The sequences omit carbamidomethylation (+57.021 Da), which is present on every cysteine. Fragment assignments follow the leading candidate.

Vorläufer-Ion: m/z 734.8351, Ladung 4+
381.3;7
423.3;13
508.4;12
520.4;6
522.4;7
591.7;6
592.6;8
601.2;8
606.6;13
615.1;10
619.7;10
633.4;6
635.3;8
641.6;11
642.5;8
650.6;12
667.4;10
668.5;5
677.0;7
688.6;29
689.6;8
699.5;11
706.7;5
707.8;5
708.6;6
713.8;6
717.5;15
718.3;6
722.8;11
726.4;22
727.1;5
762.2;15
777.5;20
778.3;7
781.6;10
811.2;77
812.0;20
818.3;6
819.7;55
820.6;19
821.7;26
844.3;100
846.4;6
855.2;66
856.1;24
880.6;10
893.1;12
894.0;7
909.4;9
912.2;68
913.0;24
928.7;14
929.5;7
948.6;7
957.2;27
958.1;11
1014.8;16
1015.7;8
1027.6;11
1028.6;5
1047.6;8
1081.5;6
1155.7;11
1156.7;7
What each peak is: 855.2 y15++; 819.7 y14++; 688.6 y12++; 957.2 y17++; 1014.8 y18++; 762.2 y13++; 928.7 y16++; 781.6 b13++ or b6; 667.4 y6 or b5; 615.1 b10++; 909.4 b7; 1081.5 b9; 520.4 b4; 707.8 b12++
Best hit: RDFTFNQDGFADFPDMVHELHQGGR [fairly confident]
Molecular formula: C129H182N38O40S
Precursor mass error: +0.6 ppm
Matched intensity: 27%
Bonds covered: 8 of 24
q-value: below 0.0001
Organism: Rattus norvegicus
Precursor neutral mass: 2935.311 Da

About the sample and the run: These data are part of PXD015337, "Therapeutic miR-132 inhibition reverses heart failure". The sample was sourced from Rattus norvegicus. Recorded for this sample: material: neonatal rat cardiomyocytes, membrane protein fraction. Protease: trypsin. These spectra were measured on Orbitrap Fusion Lumos. Expect fragment mass errors of up to 0.5 m/z.